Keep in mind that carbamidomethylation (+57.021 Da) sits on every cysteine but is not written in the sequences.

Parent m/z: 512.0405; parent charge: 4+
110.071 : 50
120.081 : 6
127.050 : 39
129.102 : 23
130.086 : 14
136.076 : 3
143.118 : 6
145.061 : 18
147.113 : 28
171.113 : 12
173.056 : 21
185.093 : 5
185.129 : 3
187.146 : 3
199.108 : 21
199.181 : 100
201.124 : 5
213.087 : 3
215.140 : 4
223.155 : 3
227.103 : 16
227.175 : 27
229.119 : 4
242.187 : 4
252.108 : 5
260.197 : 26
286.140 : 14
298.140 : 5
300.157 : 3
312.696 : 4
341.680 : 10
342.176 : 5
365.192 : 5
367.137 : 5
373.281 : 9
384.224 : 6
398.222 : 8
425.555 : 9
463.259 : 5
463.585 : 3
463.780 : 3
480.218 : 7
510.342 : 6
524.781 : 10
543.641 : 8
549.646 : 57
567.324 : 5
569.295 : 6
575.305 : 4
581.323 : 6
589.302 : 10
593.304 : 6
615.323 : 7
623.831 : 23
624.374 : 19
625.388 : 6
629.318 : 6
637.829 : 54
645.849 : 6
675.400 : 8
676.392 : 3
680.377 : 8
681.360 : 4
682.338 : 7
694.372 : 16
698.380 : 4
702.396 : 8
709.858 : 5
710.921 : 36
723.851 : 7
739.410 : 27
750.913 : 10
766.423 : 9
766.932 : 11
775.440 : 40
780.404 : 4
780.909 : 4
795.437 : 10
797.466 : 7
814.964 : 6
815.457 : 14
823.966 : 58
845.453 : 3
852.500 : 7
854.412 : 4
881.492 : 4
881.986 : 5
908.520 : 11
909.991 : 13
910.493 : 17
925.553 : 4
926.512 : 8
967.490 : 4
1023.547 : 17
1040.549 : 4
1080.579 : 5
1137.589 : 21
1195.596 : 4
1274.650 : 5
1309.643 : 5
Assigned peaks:
y1 147.113
y2 260.197
y3 373.281
y3^2+ 187.146
y4 510.342
y5^2+ 312.696
y6 739.410
y7 852.500
y11^2+ 675.400
y12^2+ 710.921
y13^2+ 775.440
y14^2+ 823.966
y14^3+ 549.646
y16^2+ 909.991
b2 227.175
b10 1080.579
y1-H2O 129.102
y1-NH3 130.086
y2-H2O 242.187
y13-NH3^2+ 766.932
y14-H2O^2+ 814.964
y14-NH3^2+ 815.457
a2 199.181
internal-LG-CO 143.118
internal-GD-CO 145.061
internal-LG 171.113
internal-GD 173.056
internal-DP-CO 185.093
internal-AL 185.129
internal-PE-CO 199.108
internal-DL-CO 201.124
internal-DP 213.087
internal-PE 227.103
internal-DL 229.119
internal-NH 252.108
internal-LGD 286.140
internal-PEA 298.140
internal-NHI 365.192
internal-N[Deamidated]NH 367.137
internal-LN[Deamidated]NH 480.218
internal-PEALR 567.324
imm H 110.071
y16^2+ isotope 910.493
Likeliest peptide: ILGDPEALRDLLN[Deamidated]NHILK, probability 0.95
Calculated mass: 2044.1317 Da | Explained intensity: 61% | Backbone bonds with an ion: 13 of 17 | Source protein: Transforming growth factor-beta-induced protein ig-h3 (TGFBI, Q15582) | Protein positions: 296-313 | Order taken from the database: G3-D4, L8-D10

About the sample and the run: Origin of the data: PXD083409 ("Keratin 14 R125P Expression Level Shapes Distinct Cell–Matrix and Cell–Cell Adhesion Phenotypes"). The sample is from Homo sapiens. Sample details: material: integrin adhesion complexes from keratinocytes; time: 72 h culture; extract: DTBP-crosslinked integrin adhesion complex isolation, in-gel trypsin digestion. Protease used: trypsin. Recorded on Q Exactive HF.